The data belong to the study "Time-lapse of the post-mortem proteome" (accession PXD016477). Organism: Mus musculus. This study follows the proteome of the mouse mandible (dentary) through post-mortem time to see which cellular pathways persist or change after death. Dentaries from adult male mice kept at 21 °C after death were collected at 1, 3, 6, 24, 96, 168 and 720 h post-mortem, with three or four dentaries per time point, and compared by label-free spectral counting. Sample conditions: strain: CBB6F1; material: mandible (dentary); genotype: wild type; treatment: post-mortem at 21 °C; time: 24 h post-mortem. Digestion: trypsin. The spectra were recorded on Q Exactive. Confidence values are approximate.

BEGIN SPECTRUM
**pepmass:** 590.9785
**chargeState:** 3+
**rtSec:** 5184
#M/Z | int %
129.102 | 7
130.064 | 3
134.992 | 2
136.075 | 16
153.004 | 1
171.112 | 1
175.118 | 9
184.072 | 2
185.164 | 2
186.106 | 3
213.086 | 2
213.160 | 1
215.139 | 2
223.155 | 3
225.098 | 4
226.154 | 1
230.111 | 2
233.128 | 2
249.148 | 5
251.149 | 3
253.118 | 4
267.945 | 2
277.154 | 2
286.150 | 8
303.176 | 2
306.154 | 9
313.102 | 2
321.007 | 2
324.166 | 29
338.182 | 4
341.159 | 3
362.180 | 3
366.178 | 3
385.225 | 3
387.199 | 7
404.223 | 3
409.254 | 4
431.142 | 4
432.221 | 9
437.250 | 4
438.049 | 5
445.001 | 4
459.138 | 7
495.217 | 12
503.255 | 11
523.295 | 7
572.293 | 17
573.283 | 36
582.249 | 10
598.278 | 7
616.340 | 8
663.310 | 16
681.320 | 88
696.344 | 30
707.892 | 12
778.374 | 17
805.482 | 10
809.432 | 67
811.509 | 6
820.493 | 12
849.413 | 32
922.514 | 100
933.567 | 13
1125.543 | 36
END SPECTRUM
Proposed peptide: VSHIEDPALIRWTYA, very strong
Mods: none
Elemental formula: C82H123N21O23
Theoretical neutral mass: 1769.9101 Da
Source protein: NADH dehydrogenase [ubiquinone] 1 beta subcomplex subunit 4 (Ndufb4, Q9CQC7)
Species: Mus musculus
Order taken from the database: V1-H3, E5-D6, W12-T13, Y14-A15
Annotated peaks: 136.08 = immonium Y | 213.09 = int DP | 223.16 = int HI-CO | 225.10 = int SH | 251.15 = int HI | 253.12 = y2 | 306.15 = b3-H2O | 324.17 = b3 | 338.18 = int SHI | 341.16 = b6++ | 409.25 = a4 | 437.25 = b4 | 495.22 = int HIED | 616.34 = b11++ | 663.31 = b6-H2O | 681.32 = b6 | 696.34 = y5 | 778.37 = b7 | 809.43 = y6 | 849.41 = b8 | 922.51 = y7